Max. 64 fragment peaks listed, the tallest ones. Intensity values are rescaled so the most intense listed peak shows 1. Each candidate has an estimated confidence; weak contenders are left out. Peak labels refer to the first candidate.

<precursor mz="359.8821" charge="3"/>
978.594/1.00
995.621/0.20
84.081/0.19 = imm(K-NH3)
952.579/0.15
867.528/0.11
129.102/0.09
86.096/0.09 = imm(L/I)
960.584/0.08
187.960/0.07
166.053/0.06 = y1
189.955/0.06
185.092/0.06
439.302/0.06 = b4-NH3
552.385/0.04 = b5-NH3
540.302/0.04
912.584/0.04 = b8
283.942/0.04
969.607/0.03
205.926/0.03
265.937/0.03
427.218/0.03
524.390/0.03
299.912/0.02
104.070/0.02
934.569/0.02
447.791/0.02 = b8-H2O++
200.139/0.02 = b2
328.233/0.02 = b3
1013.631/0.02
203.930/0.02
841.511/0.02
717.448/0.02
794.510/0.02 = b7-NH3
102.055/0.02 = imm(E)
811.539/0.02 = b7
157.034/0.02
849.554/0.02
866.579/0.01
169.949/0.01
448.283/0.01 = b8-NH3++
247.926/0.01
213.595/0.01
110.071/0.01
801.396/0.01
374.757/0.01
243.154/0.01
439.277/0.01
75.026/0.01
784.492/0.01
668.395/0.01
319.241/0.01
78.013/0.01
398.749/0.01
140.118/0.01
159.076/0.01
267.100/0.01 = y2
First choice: KAKKIIETM(ox)
Match confidence: fairly confident, 90%
Modifications: oxidation on M9 | Elemental formula: C47H88N12O14S | Precursor mass error: -1.8 ppm | Share of listed intensity explained: 20% | From protein: Kinesin-like protein KIF20B (KIF20B, Q96Q89) | Taxon: Homo sapiens | Residues whose order the peaks leave open: K1-A2, K4-E7

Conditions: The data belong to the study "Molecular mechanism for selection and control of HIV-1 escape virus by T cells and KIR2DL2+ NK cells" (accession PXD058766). The study covers Homo sapiens and Human immunodeficiency virus 1. Sample details: strain: CD4.221-C*12:02; material: B lymphoblastoid cells; treatment: HIV-1 NL4-3 infection; genotype: virus wild type; time: 3 days post infection; extract: HLA class I peptides (W6/32 immunoprecipitation); fraction: odd fraction pool. Protease: none. Mass spectrometer used: Q Exactive HF.